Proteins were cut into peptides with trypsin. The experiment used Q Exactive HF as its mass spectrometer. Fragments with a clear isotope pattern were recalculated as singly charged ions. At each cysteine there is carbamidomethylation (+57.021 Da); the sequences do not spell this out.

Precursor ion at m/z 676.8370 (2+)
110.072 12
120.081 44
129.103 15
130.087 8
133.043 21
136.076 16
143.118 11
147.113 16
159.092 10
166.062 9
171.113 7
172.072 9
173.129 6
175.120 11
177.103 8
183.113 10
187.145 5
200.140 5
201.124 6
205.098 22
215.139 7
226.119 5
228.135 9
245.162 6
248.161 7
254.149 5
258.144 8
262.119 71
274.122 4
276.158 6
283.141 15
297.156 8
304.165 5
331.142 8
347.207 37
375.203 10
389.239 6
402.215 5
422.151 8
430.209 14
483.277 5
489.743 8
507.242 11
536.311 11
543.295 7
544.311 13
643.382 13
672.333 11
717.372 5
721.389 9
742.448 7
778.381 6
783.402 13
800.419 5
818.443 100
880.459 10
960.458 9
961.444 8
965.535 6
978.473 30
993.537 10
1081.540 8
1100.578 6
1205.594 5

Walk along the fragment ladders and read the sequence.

A precursor at m/z 676.8370 with charge 2+ means a neutral mass of 1351.659 Da.

From a start of water plus a proton (19.018), the y ions read from the C-terminal end:
y1 147.113: +128.095 = K
y2 276.158: +129.045 = E
y3 389.239: +113.081 = L/I
y4 536.311: +147.072 = F
y6 721.389: +185.078 = a gap that could be A + N, or G + Q
y7 818.443: +97.054 = P
y8 978.473: +160.030 = C(+57.02)
y ion 1205.594: +227.121 = a gap that could be A + R, or L/I + N, or Q + V
Remainder from the last y ion to MH+: 147.07 = F

Take a proton (1.007) as the start and read the b series from the N-terminus:
b2 205.098: +204.091 = a gap that could be F + G
b3 262.119: +57.021 = G
b4 375.203: +113.084 = L/I

Between the cleavages of b 205.098 and y 1205.594, by the precursor mass: 57.02 = G

So far the sequence reads FGGLCP[185.078]FLEK, with masses in place of the unread parts. Each L may be isoleucine.

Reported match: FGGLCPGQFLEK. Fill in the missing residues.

185.078 Da is GQ, whose residues add up to 185.080.
The whole peptide comes to 1351.659 Da, against 1351.659 measured.

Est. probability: 99%
Matched peaks: 120.08 = imm. F; 129.10 = y1-H2O; 130.09 = y1-NH3; 133.04 = imm. C(cam); 143.12 = internal GL-CO; 147.11 = y1; 171.11 = internal GL; 177.10 = a2; 205.10 = b2; 228.14 = internal GGL; 258.14 = y2-H2O; 262.12 = b3; 274.12 = internal LC; 276.16 = y2; 283.14 = internal PGQ; 331.14 = internal GLC; 347.21 = a4; 375.20 = b4; 389.24 = y3; 430.21 = internal PGQF; 489.74 = y8^2+; 536.31 = y4; 543.30 = internal PGQFL; 672.33 = internal PGQFLE; 721.39 = y6; 818.44 = y7; 960.46 = y8-H2O; 961.44 = y8-NH3; 978.47 = y8; 1205.59 = y11